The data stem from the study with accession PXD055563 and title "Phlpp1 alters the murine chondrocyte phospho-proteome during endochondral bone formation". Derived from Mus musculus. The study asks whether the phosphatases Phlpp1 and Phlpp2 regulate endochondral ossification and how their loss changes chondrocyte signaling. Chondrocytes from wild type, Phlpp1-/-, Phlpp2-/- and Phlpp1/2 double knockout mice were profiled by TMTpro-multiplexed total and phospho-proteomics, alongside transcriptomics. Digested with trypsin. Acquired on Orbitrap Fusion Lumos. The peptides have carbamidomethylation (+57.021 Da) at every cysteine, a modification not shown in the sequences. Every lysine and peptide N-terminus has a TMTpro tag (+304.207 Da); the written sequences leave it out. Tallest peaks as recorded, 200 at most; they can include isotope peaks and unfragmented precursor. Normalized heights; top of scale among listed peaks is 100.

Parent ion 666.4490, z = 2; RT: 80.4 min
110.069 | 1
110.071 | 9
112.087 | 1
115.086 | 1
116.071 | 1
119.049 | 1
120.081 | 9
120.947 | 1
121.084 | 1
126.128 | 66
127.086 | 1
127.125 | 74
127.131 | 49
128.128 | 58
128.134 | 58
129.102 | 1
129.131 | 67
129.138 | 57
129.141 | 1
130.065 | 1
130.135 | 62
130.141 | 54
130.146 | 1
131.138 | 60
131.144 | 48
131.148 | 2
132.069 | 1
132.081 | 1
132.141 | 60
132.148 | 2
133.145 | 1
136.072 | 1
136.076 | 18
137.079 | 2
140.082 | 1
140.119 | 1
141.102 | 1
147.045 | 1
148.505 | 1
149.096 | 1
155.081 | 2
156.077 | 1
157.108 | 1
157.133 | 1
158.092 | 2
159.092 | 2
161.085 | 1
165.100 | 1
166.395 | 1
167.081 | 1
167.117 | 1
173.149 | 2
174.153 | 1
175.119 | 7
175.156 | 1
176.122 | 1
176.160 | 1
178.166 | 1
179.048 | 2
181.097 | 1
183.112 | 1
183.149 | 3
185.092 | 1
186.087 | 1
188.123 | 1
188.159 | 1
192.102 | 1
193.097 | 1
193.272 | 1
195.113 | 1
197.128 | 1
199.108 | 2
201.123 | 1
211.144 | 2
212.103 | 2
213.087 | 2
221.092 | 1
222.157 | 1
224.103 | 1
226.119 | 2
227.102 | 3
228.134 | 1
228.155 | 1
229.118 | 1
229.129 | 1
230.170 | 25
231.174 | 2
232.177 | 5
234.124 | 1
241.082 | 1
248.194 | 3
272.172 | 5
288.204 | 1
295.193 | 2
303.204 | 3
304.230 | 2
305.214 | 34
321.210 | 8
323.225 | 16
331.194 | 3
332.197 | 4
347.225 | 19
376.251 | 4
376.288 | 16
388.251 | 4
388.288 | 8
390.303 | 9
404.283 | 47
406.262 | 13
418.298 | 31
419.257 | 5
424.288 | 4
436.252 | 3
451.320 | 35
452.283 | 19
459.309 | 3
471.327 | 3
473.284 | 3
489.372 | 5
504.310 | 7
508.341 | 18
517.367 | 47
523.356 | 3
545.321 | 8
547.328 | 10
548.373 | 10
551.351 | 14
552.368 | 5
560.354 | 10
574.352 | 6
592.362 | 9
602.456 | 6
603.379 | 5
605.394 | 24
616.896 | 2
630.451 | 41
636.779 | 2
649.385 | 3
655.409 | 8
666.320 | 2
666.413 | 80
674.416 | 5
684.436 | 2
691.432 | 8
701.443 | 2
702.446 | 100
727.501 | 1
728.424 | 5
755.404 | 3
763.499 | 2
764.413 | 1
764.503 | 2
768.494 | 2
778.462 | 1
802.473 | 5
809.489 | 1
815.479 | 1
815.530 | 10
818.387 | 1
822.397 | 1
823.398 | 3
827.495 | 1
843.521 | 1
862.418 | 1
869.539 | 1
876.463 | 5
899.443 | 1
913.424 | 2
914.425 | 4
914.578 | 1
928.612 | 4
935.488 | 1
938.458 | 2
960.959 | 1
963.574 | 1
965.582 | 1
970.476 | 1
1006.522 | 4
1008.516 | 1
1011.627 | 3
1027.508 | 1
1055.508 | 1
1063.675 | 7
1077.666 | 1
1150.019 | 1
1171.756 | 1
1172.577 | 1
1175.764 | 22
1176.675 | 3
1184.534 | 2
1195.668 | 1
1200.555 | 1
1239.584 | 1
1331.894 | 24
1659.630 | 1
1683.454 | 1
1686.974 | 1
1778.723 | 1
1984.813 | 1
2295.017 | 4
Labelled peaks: y1+ +K (451.320) | y2+ +G (508.341) | y3+ +P (605.394) | y4+ +P (702.446) | y5+ +L (815.530) | y6+ +I (928.612) | b1+ +V (404.283) | b2+ +I (517.367) | b3+ +L (630.451) | b4+ +P (727.501) | y4-H2O+ (684.436) | a1+ (376.288) | a2+ (489.372) | a3+ (602.456) | precursor+ (1331.894) | tag ion (305.214) | reporter (126.128) | reporter (127.125) | reporter (127.131) | reporter (128.128) | reporter (128.134) | reporter (129.131) | reporter (129.138) | reporter (129.141) | reporter (130.135) | reporter (130.141) | reporter (130.146) | reporter (131.138) | reporter (131.144) | reporter (131.148) | reporter (132.141) | reporter (132.148) | reporter (133.145)
Possible identities:
  VILPPGK [99%]
Modifications: only the fixed ones; Molecular formula: C51[13C]14H112N10[15N]4O14; Calculated monoisotopic mass: 1330.8834 Da; Bond coverage: 6 of 6; Neutral mass: 1330.883 Da; Order not fixed by the main ion series: none